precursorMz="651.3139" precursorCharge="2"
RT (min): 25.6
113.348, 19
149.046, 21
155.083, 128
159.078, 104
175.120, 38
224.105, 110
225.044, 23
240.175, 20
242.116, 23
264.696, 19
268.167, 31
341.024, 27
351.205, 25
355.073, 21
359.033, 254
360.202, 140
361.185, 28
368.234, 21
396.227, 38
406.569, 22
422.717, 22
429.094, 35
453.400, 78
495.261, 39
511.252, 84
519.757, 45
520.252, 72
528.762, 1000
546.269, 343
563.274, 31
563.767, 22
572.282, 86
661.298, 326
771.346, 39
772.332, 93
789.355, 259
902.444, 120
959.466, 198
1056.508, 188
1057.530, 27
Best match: TGSPGLQN[Deamidated]GEGQR
Confidence: very high
Modified residues: deamidation on N8 | Chemical formula: C51H84N18O22 | Mass error: +9.6 ppm | Share of listed intensity explained: 82% | Organism: Homo sapiens | Precursor neutral mass: 1300.613 Da | Stretches of unproven order: T1-G2, G9-E10, G11-Q12
Annotation:
| m/z | ion |
|---|---|
| 175.120 | y1 |
| 360.202 | y3 |
| 546.269 | y5 |
| 661.298 | y6 |
| 789.355 | y7 |
| 902.444 | y8 |
| 959.466 | y9 |
| 1056.508 | y10 |
| 528.762 | y10^2 |
| 572.282 | y11^2 |
| 159.078 | b2 |
| 771.346 | y7-H2O |
| 772.332 | y7-NH3 |
| 519.757 | y10-H2O^2 |
| 520.252 | y10-NH3^2 |
| 563.274 | y11-H2O^2 |
| 563.767 | y11-NH3^2 |
| 495.261 | b6-H2O |
| 155.083 | PG internal |
| 224.105 | GSP-H2O internal |
| 242.116 | GSP internal |
| 268.167 | PGL internal |
| 396.227 | PGLQ internal |

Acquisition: The sample derives from Homo sapiens. Tandem mass spectra were obtained by HCD.